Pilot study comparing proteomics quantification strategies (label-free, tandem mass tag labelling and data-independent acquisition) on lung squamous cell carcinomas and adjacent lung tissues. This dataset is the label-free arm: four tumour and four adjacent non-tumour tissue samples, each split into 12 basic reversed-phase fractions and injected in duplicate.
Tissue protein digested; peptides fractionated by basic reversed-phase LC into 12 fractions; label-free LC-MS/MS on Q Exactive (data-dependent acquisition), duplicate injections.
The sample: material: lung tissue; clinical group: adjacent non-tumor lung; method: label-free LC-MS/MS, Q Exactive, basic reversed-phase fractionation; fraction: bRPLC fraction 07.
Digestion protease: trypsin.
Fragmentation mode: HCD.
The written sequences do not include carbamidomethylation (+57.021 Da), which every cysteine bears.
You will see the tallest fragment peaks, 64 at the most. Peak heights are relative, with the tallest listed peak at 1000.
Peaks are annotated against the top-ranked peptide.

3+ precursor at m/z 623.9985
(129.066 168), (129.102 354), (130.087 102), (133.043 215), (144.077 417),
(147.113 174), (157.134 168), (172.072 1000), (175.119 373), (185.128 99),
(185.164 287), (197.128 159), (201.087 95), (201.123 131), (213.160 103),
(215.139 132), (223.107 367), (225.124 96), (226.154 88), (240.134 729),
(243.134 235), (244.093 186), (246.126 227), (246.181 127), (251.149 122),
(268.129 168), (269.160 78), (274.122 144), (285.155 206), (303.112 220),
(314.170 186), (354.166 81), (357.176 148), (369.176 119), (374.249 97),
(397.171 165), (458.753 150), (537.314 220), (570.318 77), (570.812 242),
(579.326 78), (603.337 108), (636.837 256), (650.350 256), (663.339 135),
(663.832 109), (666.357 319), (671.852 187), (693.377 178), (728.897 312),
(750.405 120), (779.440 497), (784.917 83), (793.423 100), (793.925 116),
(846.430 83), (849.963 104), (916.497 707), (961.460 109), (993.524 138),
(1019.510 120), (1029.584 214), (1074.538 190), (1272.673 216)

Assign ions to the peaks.
175.12 (y1); 374.25 (y3); 537.31 (y4); 269.16 (y4(2+)); 666.36 (y5); 779.44 (y6); 916.50 (y7); 458.75 (y7(2+)); 1029.58 (y8); 579.33 (y9(2+)); 1272.67 (y10); 636.84 (y10(2+)); 693.38 (y11(2+)); 728.90 (y12(2+)); 793.42 (y13(2+)); 849.96 (y14(2+)); 172.07 (b1); 285.16 (b2); 570.32 (y9-18(2+)); 570.81 (y9-17(2+)); 268.13 (b2-17); 397.17 (b3-17); 144.08 (a1); 157.13 (AI-28 internal); 185.13 (AI internal); 201.09 (EA internal); 215.14 (LE-28 internal); 225.12 (LE-18 internal); 243.13 (LE internal); 244.09 (DQ internal); 251.15 (LH internal); 314.17 (LEA internal); 357.18 (IDQ internal); 793.93 (y13(2+) isotope)

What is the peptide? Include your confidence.
(carb)-QLEAIDQLHLEYAKR - 99%

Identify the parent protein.
Alpha-actinin-4 (ACTN4, O43707), residues 522 to 536.

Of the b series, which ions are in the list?
b1 and b2.

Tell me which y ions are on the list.
y1, y3, y4, y5, y6, y7, y8, y9, y10, y11, y12, y13 and y14.

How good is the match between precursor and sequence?
Using the theoretical m/z of 623.9988, one obtains an error of -0.4 ppm.